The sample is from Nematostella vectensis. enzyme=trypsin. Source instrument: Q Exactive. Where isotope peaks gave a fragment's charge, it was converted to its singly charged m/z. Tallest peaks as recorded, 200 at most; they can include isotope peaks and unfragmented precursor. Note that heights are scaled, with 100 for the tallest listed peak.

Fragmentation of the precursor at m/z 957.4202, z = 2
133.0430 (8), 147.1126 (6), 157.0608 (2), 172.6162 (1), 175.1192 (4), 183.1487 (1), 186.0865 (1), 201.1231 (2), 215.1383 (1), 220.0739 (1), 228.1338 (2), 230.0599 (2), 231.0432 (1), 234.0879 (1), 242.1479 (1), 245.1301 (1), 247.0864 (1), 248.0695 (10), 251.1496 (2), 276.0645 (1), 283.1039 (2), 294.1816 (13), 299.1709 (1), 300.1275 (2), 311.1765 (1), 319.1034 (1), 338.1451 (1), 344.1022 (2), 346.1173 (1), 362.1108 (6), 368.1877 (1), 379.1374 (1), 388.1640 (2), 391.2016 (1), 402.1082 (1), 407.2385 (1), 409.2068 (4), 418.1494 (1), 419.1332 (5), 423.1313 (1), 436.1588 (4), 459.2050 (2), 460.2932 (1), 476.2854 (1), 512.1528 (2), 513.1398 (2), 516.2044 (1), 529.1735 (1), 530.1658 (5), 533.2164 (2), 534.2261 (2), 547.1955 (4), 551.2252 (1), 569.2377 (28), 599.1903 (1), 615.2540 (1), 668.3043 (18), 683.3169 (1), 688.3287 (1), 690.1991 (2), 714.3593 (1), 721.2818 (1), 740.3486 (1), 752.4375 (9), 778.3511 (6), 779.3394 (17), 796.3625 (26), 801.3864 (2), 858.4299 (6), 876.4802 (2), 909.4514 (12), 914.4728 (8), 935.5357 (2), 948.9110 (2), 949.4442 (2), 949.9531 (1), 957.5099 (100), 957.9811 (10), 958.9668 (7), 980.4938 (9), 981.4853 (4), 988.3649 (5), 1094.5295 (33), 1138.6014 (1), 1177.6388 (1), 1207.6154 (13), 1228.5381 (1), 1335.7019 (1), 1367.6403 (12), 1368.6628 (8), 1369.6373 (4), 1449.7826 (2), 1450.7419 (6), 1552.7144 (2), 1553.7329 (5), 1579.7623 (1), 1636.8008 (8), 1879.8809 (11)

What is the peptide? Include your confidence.
  C(cam)SNGQC(cam)INAIQVC(cam)DFK | secure

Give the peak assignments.
a1: 133.0430
y1: 147.1126
internal GQ: 186.0865
a2: 220.0739
internal IN: 228.1338
b2-H2O: 230.0599
internal IQ: 242.1479
b2: 248.0695
internal C(cam)D: 276.0645
y2: 294.1816
internal INA: 299.1709
internal NGQ: 300.1275
b3-H2O: 344.1022
internal GQC(cam): 346.1173
b3: 362.1108
internal C(cam)IN: 388.1640
y3-H2O: 391.2016
b4-NH3: 402.1082
y3: 409.2068
b4: 419.1332
internal C(cam)DF: 423.1313
b5-H2O: 529.1735
b5-NH3: 530.1658
b5: 547.1955
y4-H2O: 551.2252
y4: 569.2377
y5: 668.3043
b6-NH3: 690.1991
y6-H2O: 778.3511
y6-NH3: 779.3394
y6: 796.3625
y7: 909.4514
parent-NH3++: 948.9110
y8: 980.4938
b9-NH3: 988.3649
y9: 1094.5295
y10: 1207.6154
y11: 1367.6403
y13: 1552.7144

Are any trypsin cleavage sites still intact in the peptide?
No, none.

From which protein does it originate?
MAM and LDL-receptor class A domain-containing protein (NEMVEDRAFT_v1g239043, A7RL31), residues 1499 to 1514.